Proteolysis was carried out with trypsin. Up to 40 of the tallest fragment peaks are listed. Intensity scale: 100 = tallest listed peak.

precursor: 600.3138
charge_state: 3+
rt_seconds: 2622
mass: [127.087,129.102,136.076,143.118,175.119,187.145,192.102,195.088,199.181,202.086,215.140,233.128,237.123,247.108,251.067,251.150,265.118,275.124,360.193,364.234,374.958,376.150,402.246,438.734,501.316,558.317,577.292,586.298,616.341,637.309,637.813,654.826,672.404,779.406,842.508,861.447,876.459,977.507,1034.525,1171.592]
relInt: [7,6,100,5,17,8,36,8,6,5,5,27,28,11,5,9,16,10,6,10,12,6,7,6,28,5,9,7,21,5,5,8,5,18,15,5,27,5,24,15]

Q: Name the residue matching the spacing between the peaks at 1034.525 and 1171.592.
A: gap=137.067; residue=histidine (H); residue mass=137.059

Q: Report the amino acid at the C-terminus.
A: That is arginine (R).

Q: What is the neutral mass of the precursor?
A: From (m/z − 1.00728) × 3 we get 1797.920 Da.

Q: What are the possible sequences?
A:
  YTIIHHGTPYDVQVR, probability 0.99

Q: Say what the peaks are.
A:
* 136.076 = immonium Y
* 175.119 = y1
* 187.145 = int TI-CO
* 195.088 = int HG
* 215.140 = int TI
* 237.123 = a2
* 247.108 = b2-H2O
* 251.150 = int IH
* 265.118 = b2
* 275.124 = int HH
* 360.193 = b3-H2O
* 364.234 = int IIH
* 376.150 = int PYD
* 402.246 = y3
* 438.734 = y7++
* 501.316 = y4
* 577.292 = y10-H2O++
* 586.298 = y10++
* 616.341 = y5
* 654.826 = y11++
* 779.406 = y6
* 876.459 = y7
* 977.507 = y8
* 1034.525 = y9
* 1171.592 = y10

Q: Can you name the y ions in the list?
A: y1, y3, y4, y5, y6, y7, y8, y9, y10 and y11.

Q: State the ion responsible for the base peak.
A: The peak at m/z 136.076 is assigned to immonium Y, which represents the immonium ion of tyrosine.

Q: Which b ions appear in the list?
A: b2.